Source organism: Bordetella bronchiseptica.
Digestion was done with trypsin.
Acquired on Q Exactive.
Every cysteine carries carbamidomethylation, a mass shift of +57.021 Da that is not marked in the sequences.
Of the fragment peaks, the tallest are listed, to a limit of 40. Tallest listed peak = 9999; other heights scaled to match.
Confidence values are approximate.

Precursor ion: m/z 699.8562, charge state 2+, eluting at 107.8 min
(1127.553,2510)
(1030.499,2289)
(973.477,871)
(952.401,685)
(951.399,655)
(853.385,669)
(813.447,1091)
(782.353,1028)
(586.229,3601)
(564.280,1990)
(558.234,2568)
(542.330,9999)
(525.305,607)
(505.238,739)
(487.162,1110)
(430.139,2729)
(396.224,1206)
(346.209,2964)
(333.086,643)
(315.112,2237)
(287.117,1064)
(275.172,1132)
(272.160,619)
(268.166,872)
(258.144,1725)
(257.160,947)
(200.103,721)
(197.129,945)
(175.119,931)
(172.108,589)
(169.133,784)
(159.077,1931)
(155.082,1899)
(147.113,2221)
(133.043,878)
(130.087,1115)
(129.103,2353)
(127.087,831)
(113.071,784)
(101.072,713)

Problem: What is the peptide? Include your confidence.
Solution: TGIPGCDGVPVAQK
ID confidence: confident

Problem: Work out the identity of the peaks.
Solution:
101.072,imm Q
127.087,int(PG-CO)
129.103,y1-H2O
130.087,y1-NH3
133.043,imm C(cam)
147.113,y1
155.082,int(PG)
159.077,b2
169.133,int(VP-CO)
172.108,int(AQ-CO)
197.129,int(VP)
200.103,int(AQ)
257.160,y2-H2O
258.144,y2-NH3
268.166,int(GIP)
272.160,b3
275.172,y2
315.112,int(PGC)
333.086,int(GCD)
346.209,y3
396.224,int(PVAQ)
430.139,int(PGCD)
487.162,int(PGCDG)
525.305,y5-NH3
542.330,y5
564.280,y11 2+
586.229,int(PGCDGV)
813.447,y8
973.477,y9
1030.499,y10
1127.553,y11